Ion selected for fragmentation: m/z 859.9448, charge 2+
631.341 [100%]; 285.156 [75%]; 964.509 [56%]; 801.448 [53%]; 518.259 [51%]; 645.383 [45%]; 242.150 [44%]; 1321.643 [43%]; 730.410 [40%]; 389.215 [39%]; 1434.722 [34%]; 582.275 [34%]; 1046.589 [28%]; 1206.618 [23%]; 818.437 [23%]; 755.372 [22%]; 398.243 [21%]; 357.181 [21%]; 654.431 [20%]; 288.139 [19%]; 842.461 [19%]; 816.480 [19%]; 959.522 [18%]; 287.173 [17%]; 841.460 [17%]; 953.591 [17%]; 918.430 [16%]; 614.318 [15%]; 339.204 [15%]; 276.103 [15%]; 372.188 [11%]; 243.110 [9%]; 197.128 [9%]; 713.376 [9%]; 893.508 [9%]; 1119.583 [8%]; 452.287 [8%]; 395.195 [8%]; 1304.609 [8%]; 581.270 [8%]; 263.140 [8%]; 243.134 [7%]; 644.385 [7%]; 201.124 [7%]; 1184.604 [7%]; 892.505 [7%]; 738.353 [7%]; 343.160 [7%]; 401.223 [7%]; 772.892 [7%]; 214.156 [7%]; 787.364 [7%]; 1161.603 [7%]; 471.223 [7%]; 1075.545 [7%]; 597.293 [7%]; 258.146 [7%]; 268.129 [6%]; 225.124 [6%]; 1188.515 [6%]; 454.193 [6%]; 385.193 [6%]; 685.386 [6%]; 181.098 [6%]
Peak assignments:
y5	631.341
b2	285.156
y8	964.509
y7	801.448
y4	518.259
internal QL	242.150
y11	1321.643
y6	730.410
y3	389.215
y12	1434.722
y10	1206.618
b6	755.372
b3	398.243
b7	918.430
y5-NH3	614.318
y3-NH3	372.188
internal NQ	243.110
y6-NH3	713.376
y11-NH3	1304.609
internal LE	243.134
b10-NH3	1184.604
internal LDN	343.160
y7++	401.223
y13-H2O++	772.892
internal QL-CO	214.156
internal QLDN	471.223
y9-NH3	1075.545
y2-NH3	258.146
b2-NH3	268.129
internal LE-H2O	225.124
Candidate: [Carbamyl]-LQLDNQYAVLENQK (confident)
PTMs: carbamylation on the N-terminus
Formula: C74H119N21O26
Matched intensity: 62%
Organism: Homo sapiens

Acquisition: Source organism: Homo sapiens. A methods benchmark asking whether a fast online 2D SCX-RP UHPLC-MS/MS workflow can match or beat long-gradient 1D RP UHPLC-MS/MS for proteome coverage, given total analysis time and sample amount. A human cell lysate digest was analysed by 1D runs with gradients from 45 to 600 min in triplicate, and by 2D runs with short or long gradients over SCX salt-step fractions. Conditions of this sample: run type: fraction series; material: cell lysate tryptic digest; method: 2D SCX-RP UHPLC-MS/MS, long gradients; fraction: SCX flow-through. Digestion was done with trypsin. These are HCD spectra.